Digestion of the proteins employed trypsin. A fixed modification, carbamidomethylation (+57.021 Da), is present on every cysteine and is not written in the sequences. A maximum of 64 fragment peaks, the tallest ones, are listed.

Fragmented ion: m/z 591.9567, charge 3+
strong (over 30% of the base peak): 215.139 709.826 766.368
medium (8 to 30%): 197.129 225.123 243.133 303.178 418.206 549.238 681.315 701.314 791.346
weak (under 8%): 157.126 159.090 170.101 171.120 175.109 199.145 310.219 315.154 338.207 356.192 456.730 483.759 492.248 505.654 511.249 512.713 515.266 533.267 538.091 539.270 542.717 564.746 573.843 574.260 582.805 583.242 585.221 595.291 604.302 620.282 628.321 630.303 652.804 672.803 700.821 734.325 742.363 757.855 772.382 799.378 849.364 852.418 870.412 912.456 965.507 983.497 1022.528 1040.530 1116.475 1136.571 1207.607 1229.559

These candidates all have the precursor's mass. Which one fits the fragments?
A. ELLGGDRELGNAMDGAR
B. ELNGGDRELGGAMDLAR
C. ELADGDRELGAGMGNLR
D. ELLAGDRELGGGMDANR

Choose A, ELLGGDRELGNAMDGAR. b and y ions with a match: 12 for A, 2 for B, 2 for C and 3 for D.

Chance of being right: 0.99
Peak labels:
- y(14)²⁺, 709.826
- y(15)²⁺, 766.368
- a(2), 215.139
- y(3), 303.178
- b(2), 243.133
- y(13)²⁺, 681.315
- y(4), 418.206
- y(14)-NH3²⁺, 701.314
- y(8), 791.346
- b(2)-H2O, 225.123
- b(8)-H2O, 852.418
- y(6), 620.282
- y(15)-NH3²⁺, 757.855
- b(10)-H2O, 1022.528
- b(9)-H2O, 965.507
- b(11)-H2O, 1136.571
- y(11)²⁺, 595.291
- b(12)-H2O²⁺, 604.302
- b(3)-H2O, 338.207
- y(7), 734.325
- y(15)³⁺, 511.249
- y(14)-H2O²⁺, 700.821
- y(13)-NH3²⁺, 672.803
- y(12)²⁺, 652.804
- b(12)-H2O, 1207.607
- b(10), 1040.530
- internal LGNA, 356.192